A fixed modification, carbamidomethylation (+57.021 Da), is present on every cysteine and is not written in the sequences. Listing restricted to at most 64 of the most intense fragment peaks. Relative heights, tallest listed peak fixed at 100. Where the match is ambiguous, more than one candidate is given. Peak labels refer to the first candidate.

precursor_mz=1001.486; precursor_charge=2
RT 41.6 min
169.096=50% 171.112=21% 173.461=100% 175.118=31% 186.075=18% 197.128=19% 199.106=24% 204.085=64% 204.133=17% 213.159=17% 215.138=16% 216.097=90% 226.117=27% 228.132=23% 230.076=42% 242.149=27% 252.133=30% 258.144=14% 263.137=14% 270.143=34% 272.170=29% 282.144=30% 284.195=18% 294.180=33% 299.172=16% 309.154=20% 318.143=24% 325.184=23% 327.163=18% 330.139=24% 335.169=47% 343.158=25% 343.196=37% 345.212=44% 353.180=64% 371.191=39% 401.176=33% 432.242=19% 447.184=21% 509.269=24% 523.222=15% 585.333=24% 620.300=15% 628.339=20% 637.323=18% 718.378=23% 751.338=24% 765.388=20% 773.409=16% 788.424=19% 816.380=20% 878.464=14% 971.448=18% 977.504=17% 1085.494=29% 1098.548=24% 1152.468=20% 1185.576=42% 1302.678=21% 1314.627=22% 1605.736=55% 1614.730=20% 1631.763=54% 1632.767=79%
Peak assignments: 169.096 = b2, 242.149 = a3, 252.133 = b3-H2O, 270.143 = b3, 294.180 = y2, 318.143 = internal PGY, 343.196 = a4, 353.180 = b4-H2O, 371.191 = b4, 447.184 = internal PGYE, 509.269 = y4, 620.300 = y5-NH3, 637.323 = y5, 765.388 = y6, 816.380 = y14²⁺, 878.464 = y7, 1098.548 = y9, 1185.576 = y10, 1314.627 = y11, 1614.730 = y14-NH3, 1631.763 = y14, 1632.767 = y14 isotope
Best hit: APTTPGYESGYLQQSQFK
Reliability: near certain, 99%
Monoisotopic mass: 2000.9480 Da | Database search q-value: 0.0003 | Neutral mass: 2000.957 Da

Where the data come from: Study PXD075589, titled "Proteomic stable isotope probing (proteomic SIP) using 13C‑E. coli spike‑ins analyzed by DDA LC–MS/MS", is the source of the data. Sample conditions: organism: mouse gut microbiome with Escherichia coli spike-in; material: feces peptides spiked with E. coli peptides; treatment: 13C-labeled E. coli peptide spike-in; dose: 50 atom% 13C. Peptides were produced with trypsin as the protease. MS2 spectra: HCD, acquired on Orbitrap Fusion.